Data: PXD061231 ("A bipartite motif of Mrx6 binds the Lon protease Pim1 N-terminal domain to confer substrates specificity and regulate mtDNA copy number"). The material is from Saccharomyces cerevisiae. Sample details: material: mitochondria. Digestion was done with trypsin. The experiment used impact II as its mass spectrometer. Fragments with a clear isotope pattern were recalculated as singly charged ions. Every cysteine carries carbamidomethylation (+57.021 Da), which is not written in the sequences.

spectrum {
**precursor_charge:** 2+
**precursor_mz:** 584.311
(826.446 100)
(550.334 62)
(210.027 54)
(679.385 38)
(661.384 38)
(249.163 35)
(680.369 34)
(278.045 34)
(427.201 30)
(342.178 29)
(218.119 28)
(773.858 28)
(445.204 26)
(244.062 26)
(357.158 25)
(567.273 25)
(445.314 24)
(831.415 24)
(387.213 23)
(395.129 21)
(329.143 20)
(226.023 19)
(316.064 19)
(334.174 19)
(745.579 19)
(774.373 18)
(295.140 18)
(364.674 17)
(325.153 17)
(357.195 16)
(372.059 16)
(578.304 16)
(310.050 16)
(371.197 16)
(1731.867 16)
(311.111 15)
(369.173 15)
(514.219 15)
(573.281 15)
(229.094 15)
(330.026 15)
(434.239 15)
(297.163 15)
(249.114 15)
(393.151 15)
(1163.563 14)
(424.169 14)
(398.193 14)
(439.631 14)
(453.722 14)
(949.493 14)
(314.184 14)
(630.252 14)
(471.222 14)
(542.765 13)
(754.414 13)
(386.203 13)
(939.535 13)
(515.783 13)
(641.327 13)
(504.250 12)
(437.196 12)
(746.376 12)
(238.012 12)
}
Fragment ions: {"826.446": "y(6)", "550.334": "y(4)", "679.385": "y(5)", "342.178": "b(3)", "325.153": "b(3)-NH3", "229.094": "b(2)", "434.239": "y(3)-NH3", "314.184": "a(3)", "939.535": "y(7)", "504.250": "internal NLFE"}
Possible identities: {"NNLFEVYLR": "high"}
Calculated monoisotopic mass: 1166.6084 Da | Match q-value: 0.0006